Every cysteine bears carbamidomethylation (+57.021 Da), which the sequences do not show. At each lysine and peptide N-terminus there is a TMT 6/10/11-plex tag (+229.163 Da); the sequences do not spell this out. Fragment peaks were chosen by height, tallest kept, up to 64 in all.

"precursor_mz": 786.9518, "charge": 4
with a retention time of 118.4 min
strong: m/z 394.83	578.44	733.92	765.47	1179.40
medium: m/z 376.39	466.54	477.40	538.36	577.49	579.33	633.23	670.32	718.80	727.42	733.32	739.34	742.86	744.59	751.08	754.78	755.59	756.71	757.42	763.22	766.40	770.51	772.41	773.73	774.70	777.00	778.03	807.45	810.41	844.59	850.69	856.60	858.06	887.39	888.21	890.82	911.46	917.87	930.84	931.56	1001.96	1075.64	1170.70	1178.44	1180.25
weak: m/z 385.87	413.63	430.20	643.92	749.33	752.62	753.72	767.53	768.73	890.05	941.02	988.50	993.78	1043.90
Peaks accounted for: 376.39 is y1 +K, 477.40 is y2 +T, 578.44 is y3 +T, 394.83 is y5^2+ +PI, 844.59 is b7, 931.56 is b8 +S, 988.50 is b9 +G, 1075.64 is b10 +S, 765.47 is b12^2+ +PK, 887.39 is b14^2+ +PF, 930.84 is b15^2+ +S, 1179.40 is b20^2+, 770.51 is y5-H2O, 756.71 is b12-H2O^2+, 579.33 is y3 M+1
First choice: TGQAGSLSGSPKPFSPQLSAPITTK
Probability: 0.99
Elemental formula: C132[13C]12H237N32[15N]3O42; Error: -0.6 ppm; Matched intensity: 45%; Bond coverage: 11 of 24; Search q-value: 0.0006

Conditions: The material is from Homo sapiens. Digested with trypsin. The mass spectrometer used was Orbitrap Fusion, with CID as the fragmentation method. MS2 resolution: low (0.5 m/z tolerance).